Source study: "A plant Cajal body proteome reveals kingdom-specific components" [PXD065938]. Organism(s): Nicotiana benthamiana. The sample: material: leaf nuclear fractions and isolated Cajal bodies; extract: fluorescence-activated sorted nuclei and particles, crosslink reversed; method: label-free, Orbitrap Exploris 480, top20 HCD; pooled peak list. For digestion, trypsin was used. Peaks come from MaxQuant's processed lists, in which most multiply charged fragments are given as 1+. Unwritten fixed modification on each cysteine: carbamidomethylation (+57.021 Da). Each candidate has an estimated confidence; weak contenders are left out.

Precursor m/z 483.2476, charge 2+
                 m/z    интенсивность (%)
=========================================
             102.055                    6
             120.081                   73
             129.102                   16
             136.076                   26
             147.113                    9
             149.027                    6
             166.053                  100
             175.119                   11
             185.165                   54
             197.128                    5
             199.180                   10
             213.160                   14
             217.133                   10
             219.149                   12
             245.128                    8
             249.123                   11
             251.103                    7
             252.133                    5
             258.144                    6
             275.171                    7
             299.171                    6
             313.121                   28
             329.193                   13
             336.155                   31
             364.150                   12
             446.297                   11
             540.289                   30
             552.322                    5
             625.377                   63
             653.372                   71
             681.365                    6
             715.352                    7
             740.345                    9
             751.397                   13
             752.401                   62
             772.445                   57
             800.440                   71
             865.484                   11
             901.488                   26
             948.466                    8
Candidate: ATRPNLFM[Oxidation]
Match confidence: secure
Monoisotopic mass: 964.4800 Da
Matched intensity: 56%
Bonds covered: 4 of 7
Measured neutral mass: 964.481 Da
Residues the ladder does not order: A1-R3, P4-N5
Identified fragments:
102.055,y1-CH4SO
120.081,Imm-F
166.053,y1
249.123,y2-CH4SO
313.121,y2
329.193,b3
540.289,b5
625.377,a6
653.372,b6
772.445,a7
800.440,b7